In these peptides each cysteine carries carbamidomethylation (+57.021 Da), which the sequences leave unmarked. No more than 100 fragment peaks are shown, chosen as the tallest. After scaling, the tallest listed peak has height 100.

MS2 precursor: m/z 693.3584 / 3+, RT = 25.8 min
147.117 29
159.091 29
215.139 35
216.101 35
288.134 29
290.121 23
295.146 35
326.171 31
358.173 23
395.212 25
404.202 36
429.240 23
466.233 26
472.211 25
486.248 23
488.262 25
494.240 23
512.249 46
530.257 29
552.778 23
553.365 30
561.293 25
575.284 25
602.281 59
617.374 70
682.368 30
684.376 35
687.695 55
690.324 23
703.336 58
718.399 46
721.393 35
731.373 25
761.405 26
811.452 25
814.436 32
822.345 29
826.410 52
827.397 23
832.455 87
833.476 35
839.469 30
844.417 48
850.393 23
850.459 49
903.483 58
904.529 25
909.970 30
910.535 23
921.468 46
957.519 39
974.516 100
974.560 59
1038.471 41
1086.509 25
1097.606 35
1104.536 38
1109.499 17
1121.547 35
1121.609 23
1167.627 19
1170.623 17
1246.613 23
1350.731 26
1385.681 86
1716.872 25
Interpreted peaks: y1 = 147.117; y5 = 617.374; y6 = 718.399; y7 = 832.455; y8 = 903.483; y9 = 974.516; y10 = 1121.547; y10^2+ = 561.293; y13^2+ = 731.373; b4 = 530.257; b7 = 844.417; b8 = 957.519; b9 = 1104.536; b11 = 1246.613; y5-CH4SO = 553.365; y7-H2O = 814.436; y9-CH4SO = 910.535; y10-NH3^2+ = 552.778; y15-H2O = 1716.872; y16-NH3^2+ = 909.970; b3-H2O = 326.171; b4-H2O = 512.249; b7-H2O = 826.410; b7-NH3 = 827.397; b9-H2O = 1086.509; a2 = 215.139; precursor-NH3^3+ = 687.695; internal SQ = 216.101; internal TW = 288.134; internal M(ox)AA = 290.121; internal PM(ox)L = 358.173; W immonium = 159.091
Potential peptides: {"ELTWSQVLM(ox)AANTPM(ox)LLK": 0.99}
Mods: oxidation on M9 and oxidation on M15 | Elemental formula: C92H152N22O28S2 | Monoisotopic mass: 2077.0588 Da | Error: -2.6 ppm | Matched intensity: 52% | Bond coverage: 10 of 17 | Neutral mass: 2077.053 Da

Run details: Recorded for this sample: organism: Mycobacterium bovis BCG; medium: Sauton medium; extract: SDS-PAGE gel band, in-gel trypsin digest. Digested with trypsin. Instrument used: TripleTOF 5600.